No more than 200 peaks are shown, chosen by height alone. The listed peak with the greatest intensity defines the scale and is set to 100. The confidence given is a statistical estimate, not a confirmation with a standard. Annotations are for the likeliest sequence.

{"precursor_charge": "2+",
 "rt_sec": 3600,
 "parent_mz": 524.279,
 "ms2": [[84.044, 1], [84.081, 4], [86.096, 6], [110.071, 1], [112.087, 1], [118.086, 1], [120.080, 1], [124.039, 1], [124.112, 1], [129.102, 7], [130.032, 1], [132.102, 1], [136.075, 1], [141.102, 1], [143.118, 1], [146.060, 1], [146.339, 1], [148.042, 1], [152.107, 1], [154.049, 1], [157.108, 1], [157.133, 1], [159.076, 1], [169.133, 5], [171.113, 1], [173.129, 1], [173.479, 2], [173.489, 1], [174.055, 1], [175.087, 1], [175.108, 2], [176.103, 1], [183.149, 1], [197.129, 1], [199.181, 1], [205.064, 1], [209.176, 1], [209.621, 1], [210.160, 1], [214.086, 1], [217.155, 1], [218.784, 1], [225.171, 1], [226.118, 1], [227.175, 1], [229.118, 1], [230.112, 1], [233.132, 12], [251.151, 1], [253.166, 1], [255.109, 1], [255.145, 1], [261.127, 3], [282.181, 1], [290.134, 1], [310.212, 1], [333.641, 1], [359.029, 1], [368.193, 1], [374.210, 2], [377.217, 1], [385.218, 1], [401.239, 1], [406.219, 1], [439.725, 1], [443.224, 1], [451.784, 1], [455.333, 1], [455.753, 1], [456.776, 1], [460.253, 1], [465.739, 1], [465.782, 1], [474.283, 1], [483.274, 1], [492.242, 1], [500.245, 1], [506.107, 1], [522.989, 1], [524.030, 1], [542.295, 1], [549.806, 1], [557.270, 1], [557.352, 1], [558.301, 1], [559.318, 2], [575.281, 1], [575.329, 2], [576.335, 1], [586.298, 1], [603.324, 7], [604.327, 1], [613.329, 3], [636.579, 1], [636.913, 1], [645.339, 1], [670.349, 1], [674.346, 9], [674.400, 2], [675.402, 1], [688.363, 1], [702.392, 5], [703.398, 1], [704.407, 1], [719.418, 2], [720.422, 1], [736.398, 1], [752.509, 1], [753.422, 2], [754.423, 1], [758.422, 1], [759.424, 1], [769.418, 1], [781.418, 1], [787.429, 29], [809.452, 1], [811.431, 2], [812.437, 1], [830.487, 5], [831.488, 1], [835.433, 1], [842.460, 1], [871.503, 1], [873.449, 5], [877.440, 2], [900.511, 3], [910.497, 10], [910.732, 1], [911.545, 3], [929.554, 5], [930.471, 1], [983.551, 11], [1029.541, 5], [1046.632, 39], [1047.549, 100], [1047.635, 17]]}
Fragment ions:
118.086: y1
175.108: y2
290.134: y3
559.318: y5
674.346: y6
787.429: y7
900.511: y8
261.127: b2
374.210: b3
645.339: b5
758.422: b6
873.449: b7
930.471: b8
465.739: b8++
542.295: y5-NH3
769.418: y7-H2O
197.129: b2-CH4SO
310.212: b3-CH4SO
809.452: b7-CH4SO
233.132: a2
1047.549: p
385.218: internal IDR
500.245: internal DRLD
86.096: imm. L/I
112.087: imm. R-NH3
759.424: b6 isotope
Top candidate: M[Oxidation]IIDRLDGV
How sure: 0.99
Theoretical neutral mass: 1046.5430 Da | Bond coverage: 8 of 8 | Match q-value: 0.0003 | From protein: Outer dynein arm-docking complex subunit 2 (ODAD2, Q5T2S8) | Protein positions: 832-840 | Taxon: Homo sapiens | Neutral mass: 1046.543 Da

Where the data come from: The specimen is from Homo sapiens. Sample details: run type: fraction series; strain: SK-N-MC expressing HLA-A*02:01; material: cells; health: Ewing sarcoma; treatment: untreated; extract: HLA class I peptides (bb7.2 immunoprecipitation); fraction: 3. The peptides under study were measured in the absence of a protease digestion step. Instrument | Orbitrap Fusion.